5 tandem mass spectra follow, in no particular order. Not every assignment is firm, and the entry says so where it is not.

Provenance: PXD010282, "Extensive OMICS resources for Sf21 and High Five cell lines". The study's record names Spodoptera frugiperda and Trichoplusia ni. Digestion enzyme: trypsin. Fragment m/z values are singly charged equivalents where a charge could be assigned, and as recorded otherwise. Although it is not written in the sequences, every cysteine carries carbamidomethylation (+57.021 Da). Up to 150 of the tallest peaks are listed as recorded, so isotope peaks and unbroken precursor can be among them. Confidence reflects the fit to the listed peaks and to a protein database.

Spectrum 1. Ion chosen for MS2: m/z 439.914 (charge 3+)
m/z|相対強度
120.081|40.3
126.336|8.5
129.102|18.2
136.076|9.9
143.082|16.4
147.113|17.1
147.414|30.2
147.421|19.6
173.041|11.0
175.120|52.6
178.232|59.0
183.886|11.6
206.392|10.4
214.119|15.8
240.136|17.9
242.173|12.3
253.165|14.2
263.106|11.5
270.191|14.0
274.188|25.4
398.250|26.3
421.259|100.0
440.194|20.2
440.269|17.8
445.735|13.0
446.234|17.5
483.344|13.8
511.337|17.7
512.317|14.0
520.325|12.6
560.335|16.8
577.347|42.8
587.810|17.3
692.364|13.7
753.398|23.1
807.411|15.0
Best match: not identified

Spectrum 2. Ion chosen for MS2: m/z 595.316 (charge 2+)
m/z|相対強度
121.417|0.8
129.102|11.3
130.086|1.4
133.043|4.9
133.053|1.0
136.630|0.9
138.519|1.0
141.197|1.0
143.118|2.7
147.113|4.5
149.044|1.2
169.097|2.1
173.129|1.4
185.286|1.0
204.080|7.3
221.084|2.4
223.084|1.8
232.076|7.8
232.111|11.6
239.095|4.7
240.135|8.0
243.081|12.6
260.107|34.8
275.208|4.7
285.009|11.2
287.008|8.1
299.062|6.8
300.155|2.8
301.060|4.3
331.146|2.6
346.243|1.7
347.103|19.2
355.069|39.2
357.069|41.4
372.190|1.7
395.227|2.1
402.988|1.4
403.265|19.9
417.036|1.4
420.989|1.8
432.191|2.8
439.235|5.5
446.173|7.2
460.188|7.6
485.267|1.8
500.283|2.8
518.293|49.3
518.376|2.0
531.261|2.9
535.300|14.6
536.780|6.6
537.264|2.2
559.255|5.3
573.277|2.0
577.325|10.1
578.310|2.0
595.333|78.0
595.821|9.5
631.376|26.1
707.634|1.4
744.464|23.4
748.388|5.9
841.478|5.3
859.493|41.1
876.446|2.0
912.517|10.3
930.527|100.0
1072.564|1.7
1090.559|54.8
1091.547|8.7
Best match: unidentified

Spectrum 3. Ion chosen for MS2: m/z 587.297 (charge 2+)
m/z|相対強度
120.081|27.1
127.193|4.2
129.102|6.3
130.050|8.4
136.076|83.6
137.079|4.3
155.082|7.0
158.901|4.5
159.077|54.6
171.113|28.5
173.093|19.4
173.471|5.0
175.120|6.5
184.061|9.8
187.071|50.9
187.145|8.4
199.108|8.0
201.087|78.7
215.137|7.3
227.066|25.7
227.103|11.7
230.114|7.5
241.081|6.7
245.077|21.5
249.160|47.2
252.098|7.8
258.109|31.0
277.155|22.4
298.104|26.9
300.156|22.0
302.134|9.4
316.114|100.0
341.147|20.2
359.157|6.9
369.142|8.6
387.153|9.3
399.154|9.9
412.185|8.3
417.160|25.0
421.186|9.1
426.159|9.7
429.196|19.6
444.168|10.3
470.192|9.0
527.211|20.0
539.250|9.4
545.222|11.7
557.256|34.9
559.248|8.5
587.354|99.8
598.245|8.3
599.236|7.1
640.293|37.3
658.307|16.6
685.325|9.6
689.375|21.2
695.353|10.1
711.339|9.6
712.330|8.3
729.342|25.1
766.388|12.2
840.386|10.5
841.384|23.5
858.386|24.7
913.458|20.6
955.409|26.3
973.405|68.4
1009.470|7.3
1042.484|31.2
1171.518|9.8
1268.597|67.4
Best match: no peptide assigned

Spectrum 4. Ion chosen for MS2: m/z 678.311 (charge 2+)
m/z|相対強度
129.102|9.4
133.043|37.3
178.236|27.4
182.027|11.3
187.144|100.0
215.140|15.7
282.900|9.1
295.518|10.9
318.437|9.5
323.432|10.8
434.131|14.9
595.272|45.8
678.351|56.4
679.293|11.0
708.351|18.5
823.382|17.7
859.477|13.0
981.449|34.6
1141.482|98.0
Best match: TINEGFM[Oxidation]PESSK
How sure: 40%
Alternatives: n/a
Ion assignments: y1-H2O 129.10 | a2 187.14 | b2 215.14 | y10 1141.48

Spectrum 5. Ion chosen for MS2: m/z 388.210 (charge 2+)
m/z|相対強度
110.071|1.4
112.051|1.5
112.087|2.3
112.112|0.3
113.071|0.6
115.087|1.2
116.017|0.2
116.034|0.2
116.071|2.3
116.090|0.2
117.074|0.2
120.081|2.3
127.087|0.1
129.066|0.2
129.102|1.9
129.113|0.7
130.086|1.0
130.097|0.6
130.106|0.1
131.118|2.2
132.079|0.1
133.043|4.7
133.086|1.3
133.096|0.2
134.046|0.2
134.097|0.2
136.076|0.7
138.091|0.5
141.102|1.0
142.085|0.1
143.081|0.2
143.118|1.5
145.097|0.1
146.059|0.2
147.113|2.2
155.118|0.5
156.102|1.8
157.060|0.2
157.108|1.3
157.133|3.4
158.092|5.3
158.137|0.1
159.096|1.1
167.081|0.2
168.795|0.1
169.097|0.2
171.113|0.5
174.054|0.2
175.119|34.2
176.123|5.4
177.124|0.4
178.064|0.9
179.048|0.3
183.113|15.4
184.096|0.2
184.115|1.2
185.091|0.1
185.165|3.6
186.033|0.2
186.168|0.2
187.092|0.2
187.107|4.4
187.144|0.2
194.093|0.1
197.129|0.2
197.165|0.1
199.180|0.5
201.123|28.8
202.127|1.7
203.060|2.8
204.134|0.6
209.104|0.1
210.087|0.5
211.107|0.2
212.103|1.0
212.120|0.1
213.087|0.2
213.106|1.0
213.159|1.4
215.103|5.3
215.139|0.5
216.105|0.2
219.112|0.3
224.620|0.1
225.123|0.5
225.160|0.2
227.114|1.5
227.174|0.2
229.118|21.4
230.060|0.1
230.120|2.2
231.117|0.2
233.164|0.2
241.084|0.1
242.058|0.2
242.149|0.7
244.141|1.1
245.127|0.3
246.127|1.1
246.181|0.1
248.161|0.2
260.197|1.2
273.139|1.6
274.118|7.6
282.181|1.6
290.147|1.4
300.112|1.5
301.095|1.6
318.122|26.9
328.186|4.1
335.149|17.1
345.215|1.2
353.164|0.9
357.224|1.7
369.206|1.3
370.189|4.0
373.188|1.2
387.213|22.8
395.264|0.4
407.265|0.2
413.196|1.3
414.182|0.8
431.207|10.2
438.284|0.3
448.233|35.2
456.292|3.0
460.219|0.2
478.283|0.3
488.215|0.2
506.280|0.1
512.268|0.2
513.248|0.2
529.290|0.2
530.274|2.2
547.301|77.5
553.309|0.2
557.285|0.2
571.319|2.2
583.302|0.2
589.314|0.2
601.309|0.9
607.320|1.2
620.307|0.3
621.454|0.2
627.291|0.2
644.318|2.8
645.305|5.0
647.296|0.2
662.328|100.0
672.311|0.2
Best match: DLVAMAR
How sure: 25%
Alternatives: LDVAMAR (confidence 10%)
The peaks leave doubt about the order of one residue pair.
Ion assignments for the leading candidate: R-NH3 immonium 112.09 | R immonium 129.11 | int VA-CO 143.12 | y1-H2O 157.11 | y1-NH3 158.09 | y1-NH3 isotope 159.10 | int VA 171.11 | y1 175.12 | y1 isotope 176.12 | y1 2nd isotope 177.12 | int LV-CO 185.17 | int LV-CO isotope 186.17 | a2 201.12 | a2 isotope 202.13 | b2-H2O 211.11 | int LV 213.16 | y4++ 224.62 | b2 229.12 | b2 isotope 230.12 | b3 328.19 | int VAMA 373.19 | y4-NH3 431.21 | y4 448.23 | y5-NH3 530.27 | y5 547.30